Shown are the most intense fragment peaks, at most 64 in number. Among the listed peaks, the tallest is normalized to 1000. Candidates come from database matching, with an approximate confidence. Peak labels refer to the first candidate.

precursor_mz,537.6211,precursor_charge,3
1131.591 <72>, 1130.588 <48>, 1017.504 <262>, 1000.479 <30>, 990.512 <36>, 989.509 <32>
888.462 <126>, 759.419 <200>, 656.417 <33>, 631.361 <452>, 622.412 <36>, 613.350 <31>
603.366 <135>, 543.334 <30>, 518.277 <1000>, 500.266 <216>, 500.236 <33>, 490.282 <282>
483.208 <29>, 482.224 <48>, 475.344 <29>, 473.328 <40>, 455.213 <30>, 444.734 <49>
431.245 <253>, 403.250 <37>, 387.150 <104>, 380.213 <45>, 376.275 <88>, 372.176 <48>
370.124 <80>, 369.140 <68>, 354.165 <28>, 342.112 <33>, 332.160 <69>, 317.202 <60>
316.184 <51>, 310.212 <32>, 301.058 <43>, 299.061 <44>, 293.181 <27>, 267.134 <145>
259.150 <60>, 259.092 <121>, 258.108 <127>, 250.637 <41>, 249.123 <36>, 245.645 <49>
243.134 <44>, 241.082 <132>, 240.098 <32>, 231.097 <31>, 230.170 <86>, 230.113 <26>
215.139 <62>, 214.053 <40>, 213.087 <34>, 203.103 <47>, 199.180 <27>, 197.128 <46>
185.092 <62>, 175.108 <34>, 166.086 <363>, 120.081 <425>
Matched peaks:
518.277	b3
631.361	b4
120.081	imm F
166.086	y1
490.282	a3
1017.504	b7
431.245	b2
500.266	b3-H2O
759.419	b5
267.134	y2
603.366	a4
241.082	EE-H2O internal
258.108	QE internal
888.462	b6
259.092	EE internal
387.150	QEE internal
230.170	intact tag
369.140	QEE-H2O internal
215.139	LT internal
185.092	TT-H2O internal
317.202	b1
316.184	LTT internal
372.176	EEL internal
1130.588	b8
203.103	TT internal
197.128	LT-H2O internal
243.134	EL internal
403.250	a2
249.123	y2-H2O
990.512	a7 iso1
175.108	TT-CO internal
500.236	IQEE internal
240.098	QE-H2O internal
989.509	a7
613.350	b4-H2O
231.097	EE-CO internal
1000.479	b7-NH3
354.165	EEL-H2O internal
230.113	QE-CO internal
ID: (tmt)-SNSIQEELLTTF [99%]
Chemical formula: C68[13C]4H116N15[15N]O25 | Precursor error: +0.8 ppm | Bond coverage: 10 of 11 | Protein's organism: Drosophila melanogaster | Measured neutral mass: 1609.841 Da | Order taken from the database: L9-T10

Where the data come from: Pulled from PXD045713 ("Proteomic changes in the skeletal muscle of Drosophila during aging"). Sample: Drosophila melanogaster. Conditions of this sample: run type: fraction series; strain: w1118; material: thorax (skeletal muscle), male; mixed conditions: age 1 week and 8 weeks; fraction: 11. Protein digestion was performed with trypsin. Instrument and fragmentation method: Orbitrap Fusion, HCD.